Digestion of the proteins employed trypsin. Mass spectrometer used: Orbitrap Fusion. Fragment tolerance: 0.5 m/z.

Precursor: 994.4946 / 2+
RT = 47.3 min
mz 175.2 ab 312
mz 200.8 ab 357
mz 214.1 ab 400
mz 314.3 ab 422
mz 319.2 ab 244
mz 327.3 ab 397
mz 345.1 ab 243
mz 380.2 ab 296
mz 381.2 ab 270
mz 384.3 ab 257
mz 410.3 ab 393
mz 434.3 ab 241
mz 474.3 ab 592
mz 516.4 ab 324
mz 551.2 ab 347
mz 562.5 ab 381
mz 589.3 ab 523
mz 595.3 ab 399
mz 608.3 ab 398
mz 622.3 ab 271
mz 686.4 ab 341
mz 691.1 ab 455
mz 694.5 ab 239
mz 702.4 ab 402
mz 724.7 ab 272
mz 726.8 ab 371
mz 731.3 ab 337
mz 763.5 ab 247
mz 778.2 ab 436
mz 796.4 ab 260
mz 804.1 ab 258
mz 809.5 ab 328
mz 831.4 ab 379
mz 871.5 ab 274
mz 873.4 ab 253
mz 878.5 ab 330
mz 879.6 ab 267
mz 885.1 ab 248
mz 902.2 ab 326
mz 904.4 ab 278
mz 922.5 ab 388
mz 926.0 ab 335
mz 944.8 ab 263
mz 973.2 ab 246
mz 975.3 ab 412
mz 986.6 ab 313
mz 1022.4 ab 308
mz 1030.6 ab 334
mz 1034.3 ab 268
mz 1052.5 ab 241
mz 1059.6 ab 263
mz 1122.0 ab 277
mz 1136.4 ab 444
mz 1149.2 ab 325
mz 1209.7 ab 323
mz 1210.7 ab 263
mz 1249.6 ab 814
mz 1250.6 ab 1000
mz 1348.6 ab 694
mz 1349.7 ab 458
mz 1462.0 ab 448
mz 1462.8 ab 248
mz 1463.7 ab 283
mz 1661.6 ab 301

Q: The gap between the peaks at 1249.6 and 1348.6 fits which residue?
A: The observed gap, 99.0, agrees with the residue mass of valine (V), 99.1.

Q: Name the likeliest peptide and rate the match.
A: VNISLIVNDEEAEQC(cam)VR (0.99)

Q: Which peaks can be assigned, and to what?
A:
ion	m/z
y1+	175.2
y3+	434.3
y4+	562.5
y10+	1249.6
y11+	1348.6
y12+	1462.0
y12++	731.3
y14+	1661.6
y14++	831.4
b2+	214.1
b3+	327.3
y7-H2O+	873.4
b6-H2O+	622.3
y11+ isotope	1349.7
y12+ isotope	1462.8

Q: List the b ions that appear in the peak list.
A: b2 and b3.

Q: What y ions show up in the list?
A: y1, y3, y4, y10, y11, y12 and y14.